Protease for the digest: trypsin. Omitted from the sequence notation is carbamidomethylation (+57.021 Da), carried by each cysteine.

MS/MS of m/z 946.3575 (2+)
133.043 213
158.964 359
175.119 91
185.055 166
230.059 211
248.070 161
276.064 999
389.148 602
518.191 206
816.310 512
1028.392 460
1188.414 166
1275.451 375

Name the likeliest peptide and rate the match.
CDLEVSCPDGYTCCR
P(correct): 0.99

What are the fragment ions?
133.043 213 a1
158.964 359 n/a
175.119 91 y1
185.055 166 n/a
230.059 211 n/a
248.070 161 a2
276.064 999 b2
389.148 602 b3
518.191 206 b4
816.310 512 y6
1028.392 460 y8
1188.414 166 y9
1275.451 375 y10

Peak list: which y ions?
y1, y6, y8, y9 and y10.

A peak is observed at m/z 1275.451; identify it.
The peak at m/z 1275.451 is assigned to y10, which represents the last 10 residues (SCPDGYTCCR), charge 1+.